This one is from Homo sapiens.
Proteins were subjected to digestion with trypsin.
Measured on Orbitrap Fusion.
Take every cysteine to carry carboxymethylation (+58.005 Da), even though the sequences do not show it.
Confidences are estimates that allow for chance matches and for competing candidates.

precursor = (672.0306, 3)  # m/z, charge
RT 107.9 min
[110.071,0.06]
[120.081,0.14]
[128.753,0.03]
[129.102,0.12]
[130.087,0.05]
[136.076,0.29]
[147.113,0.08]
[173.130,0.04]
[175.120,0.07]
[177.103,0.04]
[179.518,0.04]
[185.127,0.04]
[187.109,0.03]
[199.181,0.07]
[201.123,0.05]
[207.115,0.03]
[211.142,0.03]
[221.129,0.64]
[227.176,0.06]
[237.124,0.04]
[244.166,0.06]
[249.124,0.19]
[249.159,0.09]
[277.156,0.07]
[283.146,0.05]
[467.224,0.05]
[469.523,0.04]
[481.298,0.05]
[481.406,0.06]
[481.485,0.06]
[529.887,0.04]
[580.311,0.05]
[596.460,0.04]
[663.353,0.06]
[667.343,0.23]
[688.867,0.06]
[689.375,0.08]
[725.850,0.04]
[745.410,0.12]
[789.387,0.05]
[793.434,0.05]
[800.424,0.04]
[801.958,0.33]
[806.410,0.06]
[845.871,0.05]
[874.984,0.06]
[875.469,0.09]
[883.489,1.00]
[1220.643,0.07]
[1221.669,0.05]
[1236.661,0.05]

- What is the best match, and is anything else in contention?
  {"TFYLIRPASANISLYER": 0.99}

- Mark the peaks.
  imm(F) 120.081, imm(Y) 136.076, IS-CO internal 173.130, y1 175.120, LI-CO internal 199.181, IS internal 201.123, a2 221.129, LI internal 227.176, b2 249.124, YL-CO internal 249.159, YL internal 277.156, y3 467.224, y4 580.311, y5 667.343, y12 2+ 688.867, y12 2+ 13C 689.375, y13 2+ 745.410, y14-NH3 2+ 793.434, y14 2+ 801.958, y15-NH3 2+ 874.984, y15 2+ 883.489, y11 1220.643